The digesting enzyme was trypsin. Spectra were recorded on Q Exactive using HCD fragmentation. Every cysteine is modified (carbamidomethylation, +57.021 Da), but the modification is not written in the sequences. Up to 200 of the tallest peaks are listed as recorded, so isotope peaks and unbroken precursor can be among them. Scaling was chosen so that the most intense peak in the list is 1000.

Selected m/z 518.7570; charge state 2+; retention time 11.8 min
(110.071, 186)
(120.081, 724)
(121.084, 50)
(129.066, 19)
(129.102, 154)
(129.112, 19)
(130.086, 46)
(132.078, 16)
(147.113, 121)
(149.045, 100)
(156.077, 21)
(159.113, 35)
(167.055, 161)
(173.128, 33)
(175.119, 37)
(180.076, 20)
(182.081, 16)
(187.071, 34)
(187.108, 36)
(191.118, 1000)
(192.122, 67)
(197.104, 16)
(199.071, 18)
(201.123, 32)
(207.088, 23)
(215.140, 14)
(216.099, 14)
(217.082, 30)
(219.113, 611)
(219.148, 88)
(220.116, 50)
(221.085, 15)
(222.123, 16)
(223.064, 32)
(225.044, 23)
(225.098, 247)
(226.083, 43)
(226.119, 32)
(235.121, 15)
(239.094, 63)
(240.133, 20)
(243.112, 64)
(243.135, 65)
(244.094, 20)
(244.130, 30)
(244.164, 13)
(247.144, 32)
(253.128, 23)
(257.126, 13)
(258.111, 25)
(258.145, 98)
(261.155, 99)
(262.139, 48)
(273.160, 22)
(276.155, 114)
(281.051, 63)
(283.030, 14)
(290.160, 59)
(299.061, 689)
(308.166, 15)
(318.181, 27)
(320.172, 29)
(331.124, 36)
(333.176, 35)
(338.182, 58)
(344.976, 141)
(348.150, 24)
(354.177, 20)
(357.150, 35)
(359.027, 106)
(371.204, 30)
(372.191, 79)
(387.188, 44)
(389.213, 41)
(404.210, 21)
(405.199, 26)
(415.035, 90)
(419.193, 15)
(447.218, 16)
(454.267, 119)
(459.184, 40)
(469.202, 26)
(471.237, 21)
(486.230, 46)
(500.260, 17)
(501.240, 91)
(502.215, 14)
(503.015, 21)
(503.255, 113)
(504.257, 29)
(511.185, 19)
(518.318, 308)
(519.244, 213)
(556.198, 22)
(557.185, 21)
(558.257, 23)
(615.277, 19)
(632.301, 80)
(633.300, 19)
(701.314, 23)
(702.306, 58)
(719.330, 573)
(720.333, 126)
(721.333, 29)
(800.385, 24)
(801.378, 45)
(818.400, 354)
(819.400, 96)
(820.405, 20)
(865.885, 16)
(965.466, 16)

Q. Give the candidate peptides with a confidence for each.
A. AFVSENQNK
Confidence in the match: 99%

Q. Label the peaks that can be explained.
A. imm. F 120.081, imm. F iso1 121.084, y1-H2O 129.102, y1-NH3 130.086, y1 147.113, internal VS-CO 159.113, internal VS 187.108, a2 191.118, a2 iso1 192.122, internal SE-H2O 199.071, internal EN-CO 216.099, internal SE 217.082, b2 219.113, internal FV-CO 219.148, b2 iso1 220.116, internal EN-H2O 226.083, internal EN 244.094, y2-NH3 244.130, internal FV 247.144, y2 261.155, b3 318.181, internal SEN 331.124, internal NQN 357.150, y3-H2O 371.204, y3-NH3 372.191, y3 389.213, internal SENQ 459.184, y4-NH3 486.230, y4 503.255, y4 iso1 504.257, y5-NH3 615.277, y5 632.301, y5 iso1 633.300, y6-H2O 701.314, y6-NH3 702.306, y6 719.330, y6 iso1 720.333, y6 iso2 721.333, y7-H2O 800.385, y7-NH3 801.378, y7 818.400, y7 iso1 819.400, y7 iso2 820.405, y8 965.466

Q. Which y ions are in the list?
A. y1, y2, y3, y4, y5, y6, y7 and y8.

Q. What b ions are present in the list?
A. b2 and b3.

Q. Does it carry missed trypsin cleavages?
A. None present.